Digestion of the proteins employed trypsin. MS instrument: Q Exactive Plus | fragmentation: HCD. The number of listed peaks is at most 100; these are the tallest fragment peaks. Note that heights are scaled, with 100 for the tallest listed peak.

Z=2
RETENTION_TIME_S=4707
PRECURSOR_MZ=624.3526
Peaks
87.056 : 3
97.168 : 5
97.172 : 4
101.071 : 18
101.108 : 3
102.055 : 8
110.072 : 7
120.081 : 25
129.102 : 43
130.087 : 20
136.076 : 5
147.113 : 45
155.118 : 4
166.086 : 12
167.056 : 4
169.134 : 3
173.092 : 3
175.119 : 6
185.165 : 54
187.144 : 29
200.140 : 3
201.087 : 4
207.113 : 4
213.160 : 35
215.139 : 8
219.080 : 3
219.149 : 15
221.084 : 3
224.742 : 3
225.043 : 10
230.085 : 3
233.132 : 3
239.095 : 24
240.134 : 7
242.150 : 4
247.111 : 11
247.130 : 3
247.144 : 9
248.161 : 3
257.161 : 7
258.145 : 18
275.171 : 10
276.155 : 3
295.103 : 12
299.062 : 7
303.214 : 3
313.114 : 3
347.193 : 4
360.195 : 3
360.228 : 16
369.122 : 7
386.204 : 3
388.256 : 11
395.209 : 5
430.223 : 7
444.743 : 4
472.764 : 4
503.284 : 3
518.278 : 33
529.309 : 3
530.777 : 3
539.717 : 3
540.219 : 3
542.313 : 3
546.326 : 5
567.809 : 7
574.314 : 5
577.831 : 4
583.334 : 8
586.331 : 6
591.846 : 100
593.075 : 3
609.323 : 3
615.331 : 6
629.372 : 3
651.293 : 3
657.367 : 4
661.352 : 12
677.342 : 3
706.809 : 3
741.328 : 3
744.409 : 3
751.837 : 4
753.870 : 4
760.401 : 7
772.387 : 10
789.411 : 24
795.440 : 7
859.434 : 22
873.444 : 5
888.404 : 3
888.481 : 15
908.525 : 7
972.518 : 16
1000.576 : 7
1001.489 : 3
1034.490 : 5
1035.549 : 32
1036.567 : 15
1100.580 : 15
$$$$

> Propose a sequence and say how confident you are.
LVFVQDAKAEK
Est. probability: 99%

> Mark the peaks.
101.071 (Q immonium), 101.108 (K immonium), 102.055 (E immonium), 120.081 (F immonium), 129.102 (y1-H2O+), 130.087 (y1-NH3+), 147.113 (y1+), 185.165 (a2+), 213.160 (b2+), 258.145 (y2-H2O+), 276.155 (y2+), 347.193 (y3+), 360.228 (b3+), 386.204 (y7-H2O++), 395.209 (y7++), 444.743 (y8++), 518.278 (y9++), 546.326 (y5+), 567.809 (y10++), 661.352 (y6+), 772.387 (y7-NH3+), 789.411 (y7+), 888.481 (y8+), 1035.549 (y9+)

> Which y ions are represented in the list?
y1, y2, y3, y5, y6, y7, y8, y9 and y10.

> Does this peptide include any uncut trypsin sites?
After K8; 1 in total.

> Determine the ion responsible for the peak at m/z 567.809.
m/z 567.809 corresponds to y10++, i.e. the last 10 residues (VFVQDAKAEK), charge 2+.